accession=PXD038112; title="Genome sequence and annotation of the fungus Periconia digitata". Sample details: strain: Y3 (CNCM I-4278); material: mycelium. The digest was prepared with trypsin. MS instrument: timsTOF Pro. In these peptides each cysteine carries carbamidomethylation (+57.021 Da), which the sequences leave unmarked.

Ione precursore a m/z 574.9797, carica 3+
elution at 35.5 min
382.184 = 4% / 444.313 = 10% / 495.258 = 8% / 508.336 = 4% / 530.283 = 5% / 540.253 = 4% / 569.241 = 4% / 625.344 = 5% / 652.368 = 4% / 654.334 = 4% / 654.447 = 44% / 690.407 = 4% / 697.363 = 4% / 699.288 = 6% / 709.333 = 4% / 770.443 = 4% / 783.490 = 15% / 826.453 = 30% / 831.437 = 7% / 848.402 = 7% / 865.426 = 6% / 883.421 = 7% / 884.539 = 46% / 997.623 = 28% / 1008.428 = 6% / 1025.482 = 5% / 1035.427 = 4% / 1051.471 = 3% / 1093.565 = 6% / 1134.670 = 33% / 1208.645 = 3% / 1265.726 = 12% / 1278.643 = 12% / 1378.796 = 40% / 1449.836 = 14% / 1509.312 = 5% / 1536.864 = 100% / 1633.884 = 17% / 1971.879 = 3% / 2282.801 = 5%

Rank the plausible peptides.
ADSAIMHLTEPIIALK (99%)

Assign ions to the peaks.
444.313 y4; 654.447 y6; 783.490 y7; 884.539 y8; 997.623 y9; 1134.670 y10; 1265.726 y11; 1378.796 y12; 1449.836 y13; 1536.864 y14; 826.453 y15^2+; 1633.884 y15-H2O; 1051.471 b10-H2O; 382.184 int. IMH

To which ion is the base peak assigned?
It is y14 at m/z 1536.864: the last 14 residues (SAIMHLTEPIIALK), charge 1+.

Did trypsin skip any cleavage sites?
None.

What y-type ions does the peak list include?
y4, y6, y7, y8, y9, y10, y11, y12, y13, y14 and y15.

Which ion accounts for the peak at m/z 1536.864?
m/z 1536.864 corresponds to y14, i.e. the last 14 residues (SAIMHLTEPIIALK), charge 1+.